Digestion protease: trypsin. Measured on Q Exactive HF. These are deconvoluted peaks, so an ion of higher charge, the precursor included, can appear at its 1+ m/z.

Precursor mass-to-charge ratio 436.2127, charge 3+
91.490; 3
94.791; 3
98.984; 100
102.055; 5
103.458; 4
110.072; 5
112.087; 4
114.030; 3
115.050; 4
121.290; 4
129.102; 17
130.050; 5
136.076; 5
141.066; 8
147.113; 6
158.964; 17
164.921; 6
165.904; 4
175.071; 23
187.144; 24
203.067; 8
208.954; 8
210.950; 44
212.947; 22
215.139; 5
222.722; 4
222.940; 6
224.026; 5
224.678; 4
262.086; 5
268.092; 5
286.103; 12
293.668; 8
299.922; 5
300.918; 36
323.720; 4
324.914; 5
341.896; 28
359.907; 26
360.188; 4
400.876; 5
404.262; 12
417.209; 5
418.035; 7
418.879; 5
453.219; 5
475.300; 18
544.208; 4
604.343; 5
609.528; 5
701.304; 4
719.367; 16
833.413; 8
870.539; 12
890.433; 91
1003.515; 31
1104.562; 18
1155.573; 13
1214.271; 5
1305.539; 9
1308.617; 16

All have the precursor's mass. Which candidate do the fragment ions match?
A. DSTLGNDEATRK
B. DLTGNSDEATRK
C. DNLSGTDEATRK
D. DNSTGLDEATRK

Option A. b and y ions matched to peaks: 12 for A, 6 for B, 6 for C and 6 for D.

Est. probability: 99%
Interpreted peaks: y(1) at 147.113 | y(3) at 404.262 | y(4) at 475.300 | y(5) at 604.343 | y(6) at 719.367 | y(6)++ at 360.188 | y(7) at 833.413 | y(7)++ at 417.209 | y(8) at 890.433 | y(9) at 1003.515 | y(10) at 1104.562 | b(2) at 203.067 | y(1)-H2O at 129.102 | y(5)-H2O++ at 293.668 | b(3)-H2O at 286.103 | a(2) at 175.071 | imm(E) at 102.055 | imm(R-NH3) at 112.087